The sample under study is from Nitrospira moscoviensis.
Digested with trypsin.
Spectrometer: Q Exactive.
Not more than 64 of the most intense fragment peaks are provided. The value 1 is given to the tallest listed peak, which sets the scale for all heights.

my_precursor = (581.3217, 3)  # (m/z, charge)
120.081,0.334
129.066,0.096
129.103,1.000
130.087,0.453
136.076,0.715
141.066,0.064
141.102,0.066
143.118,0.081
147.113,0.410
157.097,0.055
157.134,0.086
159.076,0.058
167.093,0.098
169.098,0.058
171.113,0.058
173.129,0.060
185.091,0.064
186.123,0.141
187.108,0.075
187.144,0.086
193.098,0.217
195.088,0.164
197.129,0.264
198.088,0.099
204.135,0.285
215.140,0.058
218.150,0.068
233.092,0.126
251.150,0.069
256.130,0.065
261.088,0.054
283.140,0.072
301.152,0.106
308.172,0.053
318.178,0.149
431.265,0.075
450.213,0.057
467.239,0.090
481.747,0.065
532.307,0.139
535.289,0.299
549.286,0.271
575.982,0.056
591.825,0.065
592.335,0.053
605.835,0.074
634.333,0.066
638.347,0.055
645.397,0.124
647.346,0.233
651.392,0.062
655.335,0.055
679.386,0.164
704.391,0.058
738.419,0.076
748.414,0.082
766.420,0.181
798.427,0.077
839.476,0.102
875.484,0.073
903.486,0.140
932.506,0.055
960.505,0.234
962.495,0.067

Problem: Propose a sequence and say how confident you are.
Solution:
- [Gln->pyro-Glu]-QARQIVSHGHLTLNGK (firm)

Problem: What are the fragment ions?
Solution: 129.103 y1-H2O; 130.087 y1-NH3; 147.113 y1; 186.123 y2-H2O; 187.108 y2-NH3; 204.135 y2; 301.152 y3-NH3; 308.172 GHL internal; 318.178 y3; 431.265 y4; 450.213 b4-NH3; 467.239 b4; 532.307 y5; 549.286 b10(2+); 605.835 b11(2+); 645.397 y6; 647.346 b12-H2O(2+); 651.392 a6; 679.386 b6; 704.391 b13-NH3(2+); 748.414 b7-H2O; 766.420 b7; 798.427 b15(2+); 839.476 y8; 875.484 a8; 903.486 b8; 932.506 a9; 960.505 b9

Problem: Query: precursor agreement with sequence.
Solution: Expected m/z 581.3201; deviation +2.8 ppm.

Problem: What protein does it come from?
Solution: Small ribosomal subunit protein uS4 (rpsD, A0A0K2G9P3), residues 115 to 130.

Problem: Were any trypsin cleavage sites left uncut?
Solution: n = 1; after R3.

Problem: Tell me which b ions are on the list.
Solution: b4, b6, b7, b8, b9, b10, b11 and b15.